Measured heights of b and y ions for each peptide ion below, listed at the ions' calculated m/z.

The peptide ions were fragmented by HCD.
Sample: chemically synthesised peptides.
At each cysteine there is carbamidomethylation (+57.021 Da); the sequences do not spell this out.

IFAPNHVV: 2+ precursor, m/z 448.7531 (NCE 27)
	[118.086,3.0] "y1"
	[261.160,65.0] "b2"
	[283.158,8.0] "y5^2"
	[318.677,7.0] "y6^2"
	[332.197,10.0] "b3"
	[340.679,4.0] "b6^2"
	[354.214,11.0] "y3"
	[390.214,3.0] "b7^2"
	[392.211,5.0] "y7^2"
	[468.257,5.0] "y4"
	[565.309,56.0] "y5"
	[636.346,100.0] "y6"
	[680.352,3.0] "b6"
	[783.415,39.0] "y7"

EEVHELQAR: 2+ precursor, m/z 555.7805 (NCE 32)
	[175.119,8.0] "y1"
	[246.156,5.0] "y2"
	[259.092,30.0] "b2"
	[374.215,10.0] "y3"
	[377.204,100.0] "y6^2"
	[426.738,26.0] "y7^2"
	[487.299,39.0] "y4"
	[491.259,8.0] "y8^2"
	[495.220,9.0] "b4"
	[616.341,82.0] "y5"
	[624.262,5.0] "b5"
	[737.346,4.0] "b6"
	[753.400,65.0] "y6"
	[852.469,16.0] "y7"

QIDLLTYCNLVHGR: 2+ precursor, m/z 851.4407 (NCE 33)
	[175.119,7.0] "y1"
	[232.140,17.7] "y2"
	[242.150,17.2] "b2"
	[357.177,25.2] "b3"
	[369.199,27.7] "y3"
	[428.216,1.1] "y7^2"
	[468.268,13.0] "y4"
	[470.261,12.3] "b4"
	[560.272,4.0] "y9^2"
	[581.352,5.0] "y5"
	[583.345,1.9] "b5"
	[616.814,2.8] "y10^2"
	[673.356,1.1] "y11^2"
	[695.395,9.8] "y6"
	[855.425,28.2] "y7"
	[1018.489,49.1] "y8"
	[1119.536,100.0] "y9"
	[1232.620,48.2] "y10"
	[1345.704,16.1] "y11"
	[1460.731,40.6] "y12"
	[1573.816,1.1] "y13"